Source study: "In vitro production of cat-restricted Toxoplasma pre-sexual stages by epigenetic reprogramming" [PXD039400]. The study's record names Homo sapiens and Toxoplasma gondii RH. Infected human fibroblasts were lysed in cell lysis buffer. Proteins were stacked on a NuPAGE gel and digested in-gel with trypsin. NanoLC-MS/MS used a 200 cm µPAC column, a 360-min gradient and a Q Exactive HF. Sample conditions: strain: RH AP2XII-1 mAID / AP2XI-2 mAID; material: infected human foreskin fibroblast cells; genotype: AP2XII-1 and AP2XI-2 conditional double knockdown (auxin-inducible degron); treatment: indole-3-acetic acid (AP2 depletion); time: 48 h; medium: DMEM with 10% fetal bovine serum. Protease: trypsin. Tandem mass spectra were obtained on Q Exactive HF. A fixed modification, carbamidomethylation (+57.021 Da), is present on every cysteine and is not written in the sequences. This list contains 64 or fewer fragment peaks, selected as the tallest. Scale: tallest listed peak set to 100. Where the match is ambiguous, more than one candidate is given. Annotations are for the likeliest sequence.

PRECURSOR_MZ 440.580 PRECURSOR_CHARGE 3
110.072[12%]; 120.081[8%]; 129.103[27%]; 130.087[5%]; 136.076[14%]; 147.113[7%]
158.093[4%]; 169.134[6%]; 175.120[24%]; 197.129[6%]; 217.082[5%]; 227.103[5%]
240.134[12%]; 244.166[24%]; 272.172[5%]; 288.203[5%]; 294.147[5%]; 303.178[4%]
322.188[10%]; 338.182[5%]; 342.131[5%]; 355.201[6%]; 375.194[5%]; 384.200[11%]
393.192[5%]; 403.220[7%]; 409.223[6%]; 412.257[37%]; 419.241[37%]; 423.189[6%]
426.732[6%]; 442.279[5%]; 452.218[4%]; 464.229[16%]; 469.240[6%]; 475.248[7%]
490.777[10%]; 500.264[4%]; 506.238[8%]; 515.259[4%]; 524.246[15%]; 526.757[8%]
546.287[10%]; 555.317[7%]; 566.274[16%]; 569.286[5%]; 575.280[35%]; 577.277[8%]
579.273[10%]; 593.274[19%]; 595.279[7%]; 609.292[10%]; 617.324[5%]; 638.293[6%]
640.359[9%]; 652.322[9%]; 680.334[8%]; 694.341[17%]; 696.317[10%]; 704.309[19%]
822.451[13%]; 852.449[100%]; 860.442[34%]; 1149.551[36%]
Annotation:
147.113: y1+
244.166: y2+
412.257: y4+
852.449: y8+
426.732: y8++
490.777: y9++
129.103: y1-H2O+
130.087: y1-NH3+
546.287: y10-H2O++
342.131: PDE internal
355.201: PEK internal
609.292: PDEVPA internal
696.317: PEKPDE internal
Candidate sequences:
1. LPEKPDEVPAPK (0.99)
Modifications: none
Molecular formula: C60H98N14O19
Calculated monoisotopic mass: 1318.7133 Da
Bonds covered: 5 of 11
Species: Toxoplasma gondii
Order not shown by the fragments: L1-E3, P5-V8, P9-A10